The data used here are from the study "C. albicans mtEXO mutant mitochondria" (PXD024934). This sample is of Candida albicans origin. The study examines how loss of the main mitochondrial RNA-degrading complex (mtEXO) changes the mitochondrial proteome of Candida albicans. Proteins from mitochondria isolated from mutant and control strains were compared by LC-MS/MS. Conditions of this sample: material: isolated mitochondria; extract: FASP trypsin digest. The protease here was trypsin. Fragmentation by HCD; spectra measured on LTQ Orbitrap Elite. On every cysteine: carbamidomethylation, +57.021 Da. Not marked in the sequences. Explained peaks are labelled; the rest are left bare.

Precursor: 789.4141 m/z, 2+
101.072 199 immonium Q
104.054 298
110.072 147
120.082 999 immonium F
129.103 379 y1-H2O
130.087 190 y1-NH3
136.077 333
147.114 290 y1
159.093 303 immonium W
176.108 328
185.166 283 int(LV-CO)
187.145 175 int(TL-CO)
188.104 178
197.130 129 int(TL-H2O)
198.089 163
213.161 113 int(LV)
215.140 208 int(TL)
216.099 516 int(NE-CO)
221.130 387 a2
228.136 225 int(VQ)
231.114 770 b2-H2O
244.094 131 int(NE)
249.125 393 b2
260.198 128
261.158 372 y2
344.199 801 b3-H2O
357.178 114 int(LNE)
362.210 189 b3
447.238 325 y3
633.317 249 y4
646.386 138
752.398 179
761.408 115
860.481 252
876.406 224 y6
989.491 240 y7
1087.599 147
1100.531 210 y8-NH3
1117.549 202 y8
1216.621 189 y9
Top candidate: FTLVQLNEWWNK
Certainty: 99%
Cleavages seen: 9 of 11
Protein: ER oxidoreductin (ERO1, A0A1D8PER8)
Protein's organism: Candida albicans
Order taken from the database: F1-T2, N7-E8